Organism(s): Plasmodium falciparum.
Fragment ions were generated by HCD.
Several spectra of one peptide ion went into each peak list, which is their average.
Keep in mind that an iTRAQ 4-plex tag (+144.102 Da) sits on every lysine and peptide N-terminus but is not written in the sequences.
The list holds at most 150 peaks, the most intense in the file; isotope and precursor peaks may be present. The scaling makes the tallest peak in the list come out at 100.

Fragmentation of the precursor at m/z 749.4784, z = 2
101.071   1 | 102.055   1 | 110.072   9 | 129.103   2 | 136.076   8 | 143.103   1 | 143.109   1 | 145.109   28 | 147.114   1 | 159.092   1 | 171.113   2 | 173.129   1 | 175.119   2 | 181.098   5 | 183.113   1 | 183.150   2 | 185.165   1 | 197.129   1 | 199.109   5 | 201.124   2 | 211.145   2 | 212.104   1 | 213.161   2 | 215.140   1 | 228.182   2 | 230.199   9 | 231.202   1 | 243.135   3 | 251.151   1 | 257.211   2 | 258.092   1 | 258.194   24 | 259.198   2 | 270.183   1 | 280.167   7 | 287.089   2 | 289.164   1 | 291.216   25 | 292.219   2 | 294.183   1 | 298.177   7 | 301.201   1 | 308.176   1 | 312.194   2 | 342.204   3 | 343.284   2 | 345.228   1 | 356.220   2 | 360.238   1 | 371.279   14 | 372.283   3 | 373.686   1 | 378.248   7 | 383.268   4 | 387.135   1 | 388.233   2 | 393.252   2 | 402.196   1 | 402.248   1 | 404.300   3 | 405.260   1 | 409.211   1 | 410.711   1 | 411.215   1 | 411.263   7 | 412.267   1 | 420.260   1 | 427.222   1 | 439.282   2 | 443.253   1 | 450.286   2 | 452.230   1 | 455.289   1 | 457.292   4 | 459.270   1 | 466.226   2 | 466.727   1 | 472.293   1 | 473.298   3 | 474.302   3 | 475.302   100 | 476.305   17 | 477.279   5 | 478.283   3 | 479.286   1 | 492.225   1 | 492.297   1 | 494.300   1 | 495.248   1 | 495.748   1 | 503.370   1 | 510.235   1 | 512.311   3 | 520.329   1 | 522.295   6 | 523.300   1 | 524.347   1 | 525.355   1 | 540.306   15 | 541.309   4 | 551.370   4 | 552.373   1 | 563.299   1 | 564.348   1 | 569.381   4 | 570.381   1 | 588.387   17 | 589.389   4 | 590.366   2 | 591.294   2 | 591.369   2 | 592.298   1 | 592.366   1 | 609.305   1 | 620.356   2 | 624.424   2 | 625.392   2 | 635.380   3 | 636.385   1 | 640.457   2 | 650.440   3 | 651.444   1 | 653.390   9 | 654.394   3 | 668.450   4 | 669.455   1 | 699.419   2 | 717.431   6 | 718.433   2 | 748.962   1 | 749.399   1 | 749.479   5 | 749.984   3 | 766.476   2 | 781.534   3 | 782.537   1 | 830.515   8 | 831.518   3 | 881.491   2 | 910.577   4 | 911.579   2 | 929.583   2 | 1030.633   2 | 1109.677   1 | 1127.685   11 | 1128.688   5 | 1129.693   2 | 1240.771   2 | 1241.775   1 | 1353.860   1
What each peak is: 102.055 (immonium E); 145.109 (tag ion); 171.113 (int. PT-CO); 173.129 (int. TV-CO); 181.098 (int. PT-H2O); 183.113 (int. TV-H2O); 183.150 (int. LP-CO); 185.165 (int. VL-CO); 199.109 (int. PT); 201.124 (int. TV); 211.145 (int. LP); 213.161 (int. VL); 215.140 (int. LE-CO); 230.199 (a1); 231.202 (a1+i); 243.135 (int. LE); 258.194 (b1); 259.198 (b1+i); 280.167 (int. PTV-H2O); 291.216 (y1); 292.219 (y1+i); 294.183 (int. LPT-H2O); 298.177 (int. PTV); 312.194 (int. LPT); 342.204 (int. VLE); 343.284 (a2); 356.220 (int. LEI); 360.238 (y2-H2O); 371.279 (b2); 372.283 (b2+i); 378.248 (y2); 411.263 (int. LPTV); 412.267 (int. LPTV+i); 427.222 (int. EIPS); 443.253 (int. TVLE); 455.289 (int. VLEI); 457.292 (y3-H2O); 475.302 (y3); 476.305 (y3+i); 540.306 (int. PTVLE); 541.309 (int. PTVLE+i); 551.370 (b4-H2O); 552.373 (b4-H2O+i); 564.348 (y9^2); 569.381 (b4); 570.381 (y4-H2O); 588.387 (y4); 589.389 (y4+i); 640.457 (a5); 650.440 (b5-H2O); 651.444 (b5-H2O+i); 653.390 (int. PTVLEI); 654.394 (int. PTVLEI+i); 668.450 (b5); 669.455 (b5+i); 699.419 (y5-H2O); 717.431 (y5); 718.433 (y5+i); 749.479 (p^2); 749.984 (p^2+i); 781.534 (b6); 782.537 (b6+i); 830.515 (y6); 831.518 (y6+i); 910.577 (b7); 911.579 (b7+i); 929.583 (y7); 1030.633 (y8); 1109.677 (y9-H2O); 1127.685 (y9); 1128.688 (y9+i); 1129.693 (y9+2i); 1240.771 (y10); 1241.775 (y10+i)
Peptide: ILPTVLEIPSK
Assignment confidence: almost certain, 99%
Matched intensity: 76%
Bonds covered: 10 of 10
Residues the ladder does not order: none